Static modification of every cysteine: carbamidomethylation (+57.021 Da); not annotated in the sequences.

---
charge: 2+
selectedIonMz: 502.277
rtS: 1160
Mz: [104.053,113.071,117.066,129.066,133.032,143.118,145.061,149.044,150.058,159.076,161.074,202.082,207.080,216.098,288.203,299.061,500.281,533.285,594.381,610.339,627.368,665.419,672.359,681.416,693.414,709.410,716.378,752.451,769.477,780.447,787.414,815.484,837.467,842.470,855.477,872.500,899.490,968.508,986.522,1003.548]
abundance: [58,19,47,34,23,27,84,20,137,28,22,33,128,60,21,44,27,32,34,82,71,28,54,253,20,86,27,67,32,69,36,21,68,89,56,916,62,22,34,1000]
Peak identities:
150.058 y1+ +M
207.080 y2+ +G
533.285 y5+ +RVA
145.061 b2+ +SG
202.082 b3+ +G
627.368 b6+ +IRR
672.359 y6-NH3+
842.470 y8-NH3+
899.490 y9-NH3+
610.339 b6-NH3+
709.410 b7-NH3+
780.447 b8-NH3+
837.467 b9-NH3+
117.066 a2+
1003.548 precursor+
104.053 Imm-M
Match: SGGIRRVAGM
Match confidence: 99%
Other contenders: -
Mods: none
Monoisotopic mass: 1002.5393 Da
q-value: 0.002
Source protein: Putative 2C-like protein phosphatase (PA4673.14, C6JW52)
Position in protein: 24-33
Taxon: Pseudomonas aeruginosa
Observed mass: 1002.539 Da
Peptide ends: one end was not made by the enzyme
Residues whose order the peaks leave open: S1-G2, I4-R5, V7-A8

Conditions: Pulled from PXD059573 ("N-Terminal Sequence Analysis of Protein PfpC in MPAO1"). The biological material was derived from Pseudomonas aeruginosa PAO1. A Coomassie-stained gel band of the protein PfpC from Pseudomonas aeruginosa MPAO1 was digested in-gel and analysed by LC-MS/MS. The aim was to map its N-terminal sequence and detect its degradation. Recorded for this sample: strain: MPAO1; extract: in-gel protease digest. Proteins were cut into peptides with chymotrypsin. Spectrometer: Q Exactive HF.